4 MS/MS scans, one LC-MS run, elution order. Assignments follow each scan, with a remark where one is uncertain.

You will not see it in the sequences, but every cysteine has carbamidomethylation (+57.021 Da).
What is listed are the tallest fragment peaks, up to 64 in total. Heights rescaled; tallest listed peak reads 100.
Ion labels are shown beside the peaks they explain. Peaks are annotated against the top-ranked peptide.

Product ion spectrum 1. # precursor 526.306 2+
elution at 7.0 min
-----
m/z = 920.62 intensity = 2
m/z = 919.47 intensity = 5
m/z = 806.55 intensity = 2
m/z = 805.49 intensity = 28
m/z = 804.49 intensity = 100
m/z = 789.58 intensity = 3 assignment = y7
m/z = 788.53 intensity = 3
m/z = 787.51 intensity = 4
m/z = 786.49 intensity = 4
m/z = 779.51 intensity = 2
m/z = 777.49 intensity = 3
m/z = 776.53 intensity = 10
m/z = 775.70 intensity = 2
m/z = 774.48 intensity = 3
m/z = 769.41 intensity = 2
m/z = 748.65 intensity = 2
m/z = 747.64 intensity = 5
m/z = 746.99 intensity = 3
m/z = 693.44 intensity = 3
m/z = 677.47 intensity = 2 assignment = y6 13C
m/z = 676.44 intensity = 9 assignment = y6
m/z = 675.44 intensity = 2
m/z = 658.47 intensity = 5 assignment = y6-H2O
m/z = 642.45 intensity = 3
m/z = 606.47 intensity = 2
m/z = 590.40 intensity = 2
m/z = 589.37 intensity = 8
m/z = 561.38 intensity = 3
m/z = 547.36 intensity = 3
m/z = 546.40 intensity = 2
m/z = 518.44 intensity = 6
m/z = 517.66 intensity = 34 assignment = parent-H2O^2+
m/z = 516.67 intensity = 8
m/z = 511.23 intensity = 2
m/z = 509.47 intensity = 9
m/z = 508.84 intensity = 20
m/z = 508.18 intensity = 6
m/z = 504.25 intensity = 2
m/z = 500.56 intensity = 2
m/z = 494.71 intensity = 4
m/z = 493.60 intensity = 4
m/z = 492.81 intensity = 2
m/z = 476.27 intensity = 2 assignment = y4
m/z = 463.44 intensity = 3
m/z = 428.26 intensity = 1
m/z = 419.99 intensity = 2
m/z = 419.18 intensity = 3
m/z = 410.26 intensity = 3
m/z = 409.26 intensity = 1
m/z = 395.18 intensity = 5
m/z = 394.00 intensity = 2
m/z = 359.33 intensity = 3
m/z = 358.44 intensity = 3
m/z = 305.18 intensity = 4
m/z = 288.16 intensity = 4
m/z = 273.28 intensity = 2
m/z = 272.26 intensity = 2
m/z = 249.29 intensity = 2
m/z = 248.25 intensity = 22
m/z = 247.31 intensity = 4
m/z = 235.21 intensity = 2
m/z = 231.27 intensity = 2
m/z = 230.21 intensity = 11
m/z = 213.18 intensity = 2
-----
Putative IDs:
#1 FDLISPDIK[+4.0251] 60%
#2 VPRGEHKTK 10%
Another sequence also explains some of the peaks.

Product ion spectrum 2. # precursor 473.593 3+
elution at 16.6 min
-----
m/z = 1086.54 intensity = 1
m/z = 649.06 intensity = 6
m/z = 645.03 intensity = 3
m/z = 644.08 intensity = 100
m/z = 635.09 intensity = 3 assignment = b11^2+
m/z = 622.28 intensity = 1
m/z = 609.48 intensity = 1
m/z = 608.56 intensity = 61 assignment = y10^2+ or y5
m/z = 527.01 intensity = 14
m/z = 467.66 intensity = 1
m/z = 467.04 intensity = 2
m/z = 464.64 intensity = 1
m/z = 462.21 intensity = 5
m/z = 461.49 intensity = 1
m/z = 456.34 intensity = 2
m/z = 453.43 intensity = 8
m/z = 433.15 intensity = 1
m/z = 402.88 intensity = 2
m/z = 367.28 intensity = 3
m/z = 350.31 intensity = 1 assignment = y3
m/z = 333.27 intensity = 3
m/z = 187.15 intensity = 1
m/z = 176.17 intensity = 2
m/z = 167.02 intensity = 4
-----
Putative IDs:
#1 AK[+4.0251]EQAK[+4.0251]M[+15.9949]EEQAK[+4.0251] 30%

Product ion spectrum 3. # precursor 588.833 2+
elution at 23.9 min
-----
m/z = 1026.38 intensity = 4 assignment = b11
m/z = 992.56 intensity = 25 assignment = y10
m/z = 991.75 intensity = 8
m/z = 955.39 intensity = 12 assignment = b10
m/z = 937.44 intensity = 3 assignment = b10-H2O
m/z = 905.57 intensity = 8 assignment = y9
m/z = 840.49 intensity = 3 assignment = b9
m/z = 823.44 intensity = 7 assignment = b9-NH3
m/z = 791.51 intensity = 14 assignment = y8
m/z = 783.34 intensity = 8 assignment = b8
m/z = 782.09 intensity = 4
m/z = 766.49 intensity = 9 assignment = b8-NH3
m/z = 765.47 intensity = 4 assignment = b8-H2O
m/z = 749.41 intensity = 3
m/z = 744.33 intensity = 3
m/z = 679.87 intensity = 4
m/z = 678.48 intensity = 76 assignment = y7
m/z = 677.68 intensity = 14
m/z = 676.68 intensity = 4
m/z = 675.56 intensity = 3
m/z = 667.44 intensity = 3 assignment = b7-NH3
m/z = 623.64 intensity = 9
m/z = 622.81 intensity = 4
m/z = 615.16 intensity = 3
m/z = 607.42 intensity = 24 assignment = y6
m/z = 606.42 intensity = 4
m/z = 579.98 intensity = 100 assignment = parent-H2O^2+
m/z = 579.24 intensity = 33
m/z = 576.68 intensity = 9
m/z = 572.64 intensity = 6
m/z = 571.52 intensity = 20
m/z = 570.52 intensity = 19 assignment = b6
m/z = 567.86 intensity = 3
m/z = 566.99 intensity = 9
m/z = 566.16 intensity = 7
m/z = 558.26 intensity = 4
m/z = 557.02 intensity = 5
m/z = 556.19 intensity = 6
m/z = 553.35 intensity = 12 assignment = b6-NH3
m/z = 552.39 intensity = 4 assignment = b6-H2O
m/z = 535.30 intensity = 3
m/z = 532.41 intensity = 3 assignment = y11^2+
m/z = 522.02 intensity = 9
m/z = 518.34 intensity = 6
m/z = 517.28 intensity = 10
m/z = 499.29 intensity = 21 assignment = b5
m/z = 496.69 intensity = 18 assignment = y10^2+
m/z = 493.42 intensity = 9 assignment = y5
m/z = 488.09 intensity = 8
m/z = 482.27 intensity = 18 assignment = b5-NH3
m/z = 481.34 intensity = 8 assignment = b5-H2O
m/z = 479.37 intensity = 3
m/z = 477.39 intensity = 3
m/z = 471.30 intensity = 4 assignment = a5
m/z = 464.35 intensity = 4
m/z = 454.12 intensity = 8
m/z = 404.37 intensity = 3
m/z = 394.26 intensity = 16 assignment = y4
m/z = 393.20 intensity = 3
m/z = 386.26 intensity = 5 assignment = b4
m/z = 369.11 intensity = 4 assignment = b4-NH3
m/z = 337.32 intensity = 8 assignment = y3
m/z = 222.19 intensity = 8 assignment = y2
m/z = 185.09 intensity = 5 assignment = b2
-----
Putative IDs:
#1 LASNLANVGDAK[+4.0251] 99%
Chemical formula: C49H81[2H]4N15O18 | Matched intensity: 67% | Bonds covered: 11 of 11

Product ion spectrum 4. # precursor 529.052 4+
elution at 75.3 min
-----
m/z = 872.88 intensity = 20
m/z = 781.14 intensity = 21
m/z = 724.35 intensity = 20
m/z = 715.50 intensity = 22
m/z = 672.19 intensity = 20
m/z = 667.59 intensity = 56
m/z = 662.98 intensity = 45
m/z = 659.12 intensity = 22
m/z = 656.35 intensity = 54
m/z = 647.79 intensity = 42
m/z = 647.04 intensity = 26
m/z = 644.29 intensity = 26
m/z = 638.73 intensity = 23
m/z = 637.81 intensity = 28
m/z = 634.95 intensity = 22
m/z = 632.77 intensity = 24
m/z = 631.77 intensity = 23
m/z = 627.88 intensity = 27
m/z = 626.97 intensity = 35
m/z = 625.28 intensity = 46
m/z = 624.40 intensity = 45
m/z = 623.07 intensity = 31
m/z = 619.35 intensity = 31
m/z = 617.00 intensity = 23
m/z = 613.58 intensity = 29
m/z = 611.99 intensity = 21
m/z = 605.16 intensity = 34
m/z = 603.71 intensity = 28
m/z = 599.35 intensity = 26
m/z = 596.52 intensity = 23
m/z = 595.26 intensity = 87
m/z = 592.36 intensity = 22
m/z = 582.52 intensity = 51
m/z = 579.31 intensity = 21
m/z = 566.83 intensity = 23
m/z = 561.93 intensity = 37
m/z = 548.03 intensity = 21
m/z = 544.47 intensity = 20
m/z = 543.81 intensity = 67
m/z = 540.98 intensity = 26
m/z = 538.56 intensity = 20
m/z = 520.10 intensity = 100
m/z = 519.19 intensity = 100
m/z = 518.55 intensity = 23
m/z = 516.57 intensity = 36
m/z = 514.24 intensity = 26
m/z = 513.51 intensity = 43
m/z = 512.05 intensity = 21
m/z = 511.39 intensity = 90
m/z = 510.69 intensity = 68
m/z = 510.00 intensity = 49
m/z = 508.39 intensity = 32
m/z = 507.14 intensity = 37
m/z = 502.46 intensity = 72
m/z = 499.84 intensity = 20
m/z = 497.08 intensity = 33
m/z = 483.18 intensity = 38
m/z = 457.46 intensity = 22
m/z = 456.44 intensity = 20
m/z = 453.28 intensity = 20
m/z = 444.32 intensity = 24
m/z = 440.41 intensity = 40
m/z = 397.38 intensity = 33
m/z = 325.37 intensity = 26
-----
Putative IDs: none found

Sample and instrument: The sample comes from Saccharomyces cerevisiae. Sample conditions: material: whole cells; medium: SD medium pH 4.0 with arginine and lysine; time: 1 h; extract: SDS-PAGE gel slice, trypsin digest; silac mix: light untreated control and heavy 1 mM NaNO2. Cleaved with trypsin. Fragmentation: CID; instrument: LTQ Orbitrap. Expect fragment mass errors of up to 0.5 m/z.